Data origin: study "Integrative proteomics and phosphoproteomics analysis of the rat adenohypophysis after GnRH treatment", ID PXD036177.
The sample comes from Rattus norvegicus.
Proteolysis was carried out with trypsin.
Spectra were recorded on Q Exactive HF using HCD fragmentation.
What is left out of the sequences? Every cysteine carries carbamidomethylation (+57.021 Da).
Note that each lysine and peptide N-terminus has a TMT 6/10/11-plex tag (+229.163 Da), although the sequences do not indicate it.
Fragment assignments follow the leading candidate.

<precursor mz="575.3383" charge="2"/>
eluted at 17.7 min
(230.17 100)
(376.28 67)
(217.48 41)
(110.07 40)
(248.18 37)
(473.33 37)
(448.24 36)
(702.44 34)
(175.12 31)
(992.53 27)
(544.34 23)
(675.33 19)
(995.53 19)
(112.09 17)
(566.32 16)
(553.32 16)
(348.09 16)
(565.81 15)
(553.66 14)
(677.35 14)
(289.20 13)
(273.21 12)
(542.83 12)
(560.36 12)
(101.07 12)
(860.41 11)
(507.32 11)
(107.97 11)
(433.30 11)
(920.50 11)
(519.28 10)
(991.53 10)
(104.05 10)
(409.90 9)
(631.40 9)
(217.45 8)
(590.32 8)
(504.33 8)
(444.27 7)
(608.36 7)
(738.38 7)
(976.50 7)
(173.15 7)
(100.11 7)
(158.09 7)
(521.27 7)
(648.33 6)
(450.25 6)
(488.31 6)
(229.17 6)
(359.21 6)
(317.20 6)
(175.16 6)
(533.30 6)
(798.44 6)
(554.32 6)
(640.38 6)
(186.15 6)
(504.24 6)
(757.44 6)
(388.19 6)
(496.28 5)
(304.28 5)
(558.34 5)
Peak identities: 104.05 imm. M; 230.17 whole tag; 317.20 b1; 376.28 y1; 448.24 b2; 473.33 y2; 519.28 b3; 560.36 y3; 566.32 parent-H2O^2+; 590.32 b4; 631.40 y4; 677.35 b5; 702.44 y5
Ranking: {"SMAASPK": "99%"}
Modifications: only the fixed ones | Precursor mass error: -0.8 ppm | Intensity explained: 37% | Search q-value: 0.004 | Precursor neutral mass: 1148.662 Da | Peptide ends: one end was not made by the enzyme | Order taken from the database: none